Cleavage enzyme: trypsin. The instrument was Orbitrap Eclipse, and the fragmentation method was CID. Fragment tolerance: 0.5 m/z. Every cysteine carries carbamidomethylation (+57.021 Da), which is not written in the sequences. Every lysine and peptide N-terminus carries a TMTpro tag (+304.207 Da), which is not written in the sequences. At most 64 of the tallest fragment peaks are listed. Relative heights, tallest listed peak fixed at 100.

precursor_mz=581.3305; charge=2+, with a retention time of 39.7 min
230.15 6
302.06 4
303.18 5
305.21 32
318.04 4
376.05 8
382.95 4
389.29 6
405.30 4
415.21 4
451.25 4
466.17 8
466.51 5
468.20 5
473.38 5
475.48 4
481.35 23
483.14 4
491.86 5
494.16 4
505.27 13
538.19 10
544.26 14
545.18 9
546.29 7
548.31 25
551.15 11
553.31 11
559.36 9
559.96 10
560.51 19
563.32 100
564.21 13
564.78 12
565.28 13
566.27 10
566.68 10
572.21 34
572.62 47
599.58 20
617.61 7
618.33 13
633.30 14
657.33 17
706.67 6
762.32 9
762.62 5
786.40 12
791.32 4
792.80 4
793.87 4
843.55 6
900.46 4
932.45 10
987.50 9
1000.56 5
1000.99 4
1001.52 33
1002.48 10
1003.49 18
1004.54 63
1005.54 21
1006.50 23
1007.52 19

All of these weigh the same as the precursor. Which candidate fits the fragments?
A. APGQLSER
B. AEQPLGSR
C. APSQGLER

The answer is B. Counting the matched b and y ions gives 4 for A, 8 for B and 6 for C.

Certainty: firm, 99%
Ions assigned: 657.33 -> y6; 786.40 -> y7; 376.05 -> b1; 505.27 -> b2; 633.30 -> b3; 843.55 -> b5; 900.46 -> b6; 987.50 -> b7; 302.06 -> y3-NH3; 415.21 -> y4-NH3; 572.62 -> precursor-H2O^2